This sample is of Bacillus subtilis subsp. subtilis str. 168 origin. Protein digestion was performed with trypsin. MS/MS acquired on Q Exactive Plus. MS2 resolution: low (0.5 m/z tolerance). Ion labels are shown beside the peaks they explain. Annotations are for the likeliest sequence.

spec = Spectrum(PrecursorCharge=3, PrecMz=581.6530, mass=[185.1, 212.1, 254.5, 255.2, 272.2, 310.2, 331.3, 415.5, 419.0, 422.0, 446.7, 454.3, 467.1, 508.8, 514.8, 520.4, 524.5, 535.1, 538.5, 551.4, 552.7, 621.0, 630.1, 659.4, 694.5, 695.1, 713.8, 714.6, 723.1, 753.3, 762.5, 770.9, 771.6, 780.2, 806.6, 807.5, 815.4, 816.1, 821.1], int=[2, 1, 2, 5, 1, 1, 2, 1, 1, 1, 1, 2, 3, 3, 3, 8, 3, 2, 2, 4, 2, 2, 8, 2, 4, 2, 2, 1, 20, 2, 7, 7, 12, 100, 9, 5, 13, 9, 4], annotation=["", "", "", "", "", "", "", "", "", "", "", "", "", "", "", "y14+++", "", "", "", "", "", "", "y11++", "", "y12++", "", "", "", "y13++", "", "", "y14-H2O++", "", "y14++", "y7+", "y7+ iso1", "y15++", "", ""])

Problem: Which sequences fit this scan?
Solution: {"LANGELTHTFVTKPSK": "99%"}

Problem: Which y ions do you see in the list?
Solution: y7, y11, y12, y13, y14 and y15.

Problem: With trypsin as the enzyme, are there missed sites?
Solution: Zero missed sites.